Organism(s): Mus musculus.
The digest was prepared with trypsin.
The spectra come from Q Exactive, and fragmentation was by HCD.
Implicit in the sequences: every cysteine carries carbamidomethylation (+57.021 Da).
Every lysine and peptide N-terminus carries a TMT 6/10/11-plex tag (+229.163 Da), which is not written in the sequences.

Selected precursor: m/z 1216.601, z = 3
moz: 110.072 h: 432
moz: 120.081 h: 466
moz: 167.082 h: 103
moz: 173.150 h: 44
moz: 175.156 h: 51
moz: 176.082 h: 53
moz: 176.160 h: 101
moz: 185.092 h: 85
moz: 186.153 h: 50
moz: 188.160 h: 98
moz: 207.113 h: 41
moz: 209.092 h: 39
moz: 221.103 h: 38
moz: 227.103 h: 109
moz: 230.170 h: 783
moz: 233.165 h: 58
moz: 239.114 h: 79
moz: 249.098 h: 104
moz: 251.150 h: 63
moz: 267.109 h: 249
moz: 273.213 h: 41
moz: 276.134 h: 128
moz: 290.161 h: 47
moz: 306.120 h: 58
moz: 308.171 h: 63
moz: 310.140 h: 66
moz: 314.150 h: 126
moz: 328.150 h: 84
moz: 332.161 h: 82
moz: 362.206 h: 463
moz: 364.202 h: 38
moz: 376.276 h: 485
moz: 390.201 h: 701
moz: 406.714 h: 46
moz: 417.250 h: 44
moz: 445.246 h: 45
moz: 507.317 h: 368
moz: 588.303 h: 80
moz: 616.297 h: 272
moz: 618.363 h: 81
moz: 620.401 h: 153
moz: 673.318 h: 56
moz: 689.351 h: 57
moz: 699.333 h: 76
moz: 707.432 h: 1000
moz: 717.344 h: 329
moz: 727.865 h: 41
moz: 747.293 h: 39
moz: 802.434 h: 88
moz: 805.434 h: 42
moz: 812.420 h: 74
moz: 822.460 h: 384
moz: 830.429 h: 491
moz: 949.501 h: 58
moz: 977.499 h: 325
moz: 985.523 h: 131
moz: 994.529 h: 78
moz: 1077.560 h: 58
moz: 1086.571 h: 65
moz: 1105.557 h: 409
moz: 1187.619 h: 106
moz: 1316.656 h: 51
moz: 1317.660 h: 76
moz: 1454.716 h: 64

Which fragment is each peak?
[(376.276, "y1+ +K"), (507.317, "y2+ +M"), (620.401, "y3+ +I"), (707.432, "y4+ +S"), (822.460, "y5+ +N(deam)"), (985.523, "y6+ +Y"), (1086.571, "y7+ +T"), (1187.619, "y8+ +T"), (1316.656, "y9+ +E"), (812.420, "y12++ +GIH"), (390.201, "b1+ +C"), (616.297, "b3+ +PE"), (717.344, "b4+ +T"), (830.429, "b5+ +L"), (977.499, "b6+ +F"), (1105.557, "b7+ +Q"), (805.434, "y5-NH3+"), (699.333, "b4-H2O+"), (362.206, "a1+"), (588.303, "a3+"), (689.351, "a4+"), (802.434, "a5+"), (949.501, "a6+"), (1077.560, "a7+"), (167.082, "internal PS-H2O"), (185.092, "internal PS"), (209.092, "internal PE-H2O"), (227.103, "internal PE"), (239.114, "internal HE-CO"), (249.098, "internal HE-H2O"), (251.150, "internal IH"), (267.109, "internal HE"), (276.134, "internal FQ"), (308.171, "internal GIH"), (310.140, "internal PET-H2O"), (314.150, "internal PSF-H2O"), (328.150, "internal PET"), (332.161, "internal PSF"), (445.246, "internal PSFI"), (110.072, "imm(H)"), (120.081, "imm(F)"), (230.170, "intact tag"), (1317.660, "y9+ iso1")]

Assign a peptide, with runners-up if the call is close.
1) CPETLFQPSFIGMESAGIHETTYN(deam)SIMK - high

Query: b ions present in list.
b1, b3, b4, b5, b6 and b7.

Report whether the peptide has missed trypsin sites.
No, none.